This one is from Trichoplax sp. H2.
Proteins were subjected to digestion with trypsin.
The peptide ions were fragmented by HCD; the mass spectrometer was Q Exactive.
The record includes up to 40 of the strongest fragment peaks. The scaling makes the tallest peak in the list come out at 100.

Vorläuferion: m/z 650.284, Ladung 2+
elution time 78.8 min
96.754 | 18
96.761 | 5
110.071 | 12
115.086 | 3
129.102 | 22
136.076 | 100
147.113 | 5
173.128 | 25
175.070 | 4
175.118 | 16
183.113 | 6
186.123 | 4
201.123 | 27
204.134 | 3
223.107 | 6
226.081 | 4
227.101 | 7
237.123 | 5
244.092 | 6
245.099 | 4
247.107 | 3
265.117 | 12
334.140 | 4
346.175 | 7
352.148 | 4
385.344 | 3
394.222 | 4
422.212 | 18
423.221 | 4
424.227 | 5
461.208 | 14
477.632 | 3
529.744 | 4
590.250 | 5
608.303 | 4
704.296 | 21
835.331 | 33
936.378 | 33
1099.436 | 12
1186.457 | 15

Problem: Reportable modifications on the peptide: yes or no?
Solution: None.

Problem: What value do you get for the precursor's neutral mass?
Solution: The calculation (m/z − 1.00728) × 2 returns 1298.553 Da.

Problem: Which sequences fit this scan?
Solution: ISYTMNENGDR (confident)

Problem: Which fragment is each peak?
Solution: 136.076 imm. Y, 835.331 y7+, 936.378 y8+, 201.123 b2+, 173.128 a2+, 704.296 y6+, 175.118 y1+, 461.208 y4+, 1099.436 y9+, 265.117 int YT, 346.175 b3-H2O+, 244.092 int NE, 183.113 b2-H2O+, 590.250 y5+, 237.123 int YT-CO, 226.081 int NE-H2O, 334.140 int SYT-H2O, 352.148 int SYT, 247.107 int YT-H2O